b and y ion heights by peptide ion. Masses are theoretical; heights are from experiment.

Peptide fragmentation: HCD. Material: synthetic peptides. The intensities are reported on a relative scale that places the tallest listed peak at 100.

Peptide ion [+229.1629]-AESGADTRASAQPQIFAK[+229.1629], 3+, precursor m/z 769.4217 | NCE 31
773.949 100.0% = y12++; 760.367 68.0% = b6+; 932.577 17.0% = y6+; 594.381 13.0% = y3+; 687.844 11.0% = b12++
376.276 8.0% = y1+; 430.250 8.0% = b2+; 800.400 8.0% = b14++; 939.008 8.0% = y16++; 447.313 7.0% = y2+
301.207 6.0% = b1+; 466.792 6.0% = y6++; 707.465 6.0% = y4+; 856.942 6.0% = b15++; 1003.529 5.0% = y17++
930.476 4.0% = b16++; 1374.681 4.0% = b12+; 509.262 3.0% = b8++; 645.341 3.0% = b5+; 965.995 3.0% = b17++
517.282 2.0% = b3+; 623.815 2.0% = b11++; 895.492 2.0% = y15++; 544.780 1.0% = b9++; 574.303 1.0% = b4+
736.371 1.0% = b13++; 835.524 1.0% = y5+; 861.415 1.0% = b7+; 1060.635 1.0% = y7+; 1131.672 1.0% = y8+
1289.741 1.0% = y10+

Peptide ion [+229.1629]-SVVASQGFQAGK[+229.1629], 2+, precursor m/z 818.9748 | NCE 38
416.271 100.0% = b2+; 317.202 86.0% = b1+; 515.339 73.0% = b3+; 433.297 53.0% = y2+; 504.334 43.0% = y3+
586.376 43.0% = b4+; 376.276 28.0% = y1+; 836.483 22.0% = y6+; 632.393 19.0% = y4+; 673.408 17.0% = b5+
1051.573 14.0% = y8+; 1122.610 13.0% = y9+; 858.488 12.0% = b7+; 801.467 10.0% = b6+; 779.461 8.0% = y5+
964.541 7.0% = y7+; 1005.557 7.0% = b8+; 1133.615 6.0% = b9+; 1221.679 6.0% = y10+; 1204.652 4.0% = b10+
1320.747 2.0% = y11+; 1261.674 1.0% = b11+

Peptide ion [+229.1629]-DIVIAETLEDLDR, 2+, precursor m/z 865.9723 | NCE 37
345.197 100.0% = b1+; 175.119 93.0% = y1+; 557.350 90.0% = b3+; 403.230 80.0% = y3+; 458.281 74.0% = b2+
670.434 54.0% = b4+; 1061.511 34.0% = y9+; 1174.595 34.0% = y10+; 741.471 31.0% = b5+; 870.513 31.0% = b6+
1273.663 27.0% = y11+; 518.257 23.0% = y4+; 1386.747 23.0% = y12+; 861.431 21.0% = y7+; 971.561 17.0% = b7+
1328.715 13.0% = b10+; 990.474 11.0% = y8+; 1556.826 8.0% = b12+; 290.146 6.0% = y2+; 760.384 6.0% = y6+
647.299 5.0% = y5+; 1213.688 5.0% = b9+; 1084.645 4.0% = b8+; 1441.799 1.0% = b11+

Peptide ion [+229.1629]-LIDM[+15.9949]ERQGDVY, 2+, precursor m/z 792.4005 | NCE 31
652.329 100.0% = b9++; 571.365 95.8% = b3+; 343.254 54.2% = b1+; 456.338 25.0% = b2+; 737.358 25.0% = y6+
1013.436 20.8% = y8+; 866.400 14.6% = y7+; 701.864 12.5% = b10++; 1241.547 12.5% = y10+; 847.443 10.4% = b5+
502.276 8.3% = b6++; 718.401 8.3% = b4+; 182.081 6.2% = y1+; 281.150 6.2% = y2+; 1128.463 6.2% = y9+
581.257 2.1% = y5+

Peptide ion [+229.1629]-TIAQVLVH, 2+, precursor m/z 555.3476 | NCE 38
156.077 100.0% = y1+; 643.398 62.0% = b4+; 742.466 55.0% = b5+; 855.550 33.0% = b6+; 255.145 20.0% = y2+
515.339 18.0% = b3+; 444.302 11.0% = b2+; 954.619 7.0% = b7+; 331.218 6.0% = b1+; 368.229 3.0% = y3+

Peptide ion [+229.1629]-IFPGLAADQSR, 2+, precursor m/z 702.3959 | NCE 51
343.254 100.0% = b1+; 175.119 82.0% = y1+; 390.210 73.0% = y3+; 644.397 55.0% = b4+; 490.323 51.0% = b2+
262.151 20.0% = y2+; 757.481 11.0% = b5+; 647.311 7.0% = y6+; 817.416 7.0% = y8+; 505.237 5.0% = y4+
576.274 5.0% = y5+; 587.375 5.0% = b3+; 914.469 5.0% = y9+; 760.395 3.0% = y7+; 828.518 3.0% = b6+

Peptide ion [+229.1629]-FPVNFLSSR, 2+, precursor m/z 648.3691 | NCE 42
377.239 100.0% = b1+; 919.500 72.0% = y8+; 687.403 59.0% = b4+; 175.119 52.0% = y1+; 573.360 21.0% = b3+
834.471 19.0% = b5+; 723.378 14.0% = y6+; 349.183 12.0% = y3+; 262.151 11.0% = y2+; 609.336 11.0% = y5+
462.267 9.0% = y4+; 474.291 9.0% = b2+; 822.447 9.0% = y7+; 947.555 4.0% = b6+; 1034.587 2.0% = b7+
362.193 1.0% = y6++

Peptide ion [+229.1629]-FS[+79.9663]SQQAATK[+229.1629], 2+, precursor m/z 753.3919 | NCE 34
376.276 100.0% = y1+; 377.239 86.0% = b1+; 619.398 83.0% = y4+; 548.361 78.0% = y3+; 477.323 75.0% = y2+
962.547 50.0% = y7+; 747.456 43.0% = y5+; 544.237 19.0% = b2+; 875.515 17.0% = y6+; 958.423 13.0% = b6+
759.328 11.0% = b4+; 887.386 9.0% = b5+; 631.269 6.0% = b3+

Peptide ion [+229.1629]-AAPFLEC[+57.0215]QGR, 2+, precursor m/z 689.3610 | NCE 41
301.207 100.0% = b1+; 372.244 66.0% = b2+; 616.366 52.0% = b4+; 1006.477 42.0% = y8+; 520.230 32.0% = y4+
175.119 30.0% = y1+; 729.450 22.0% = b5+; 858.492 19.0% = b6+; 1077.515 17.0% = y9+; 762.356 11.0% = y6+
909.425 10.0% = y7+; 232.140 9.0% = y2+; 360.199 9.0% = y3+; 649.272 8.0% = y5+; 469.297 7.0% = b3+
1018.523 3.0% = b7+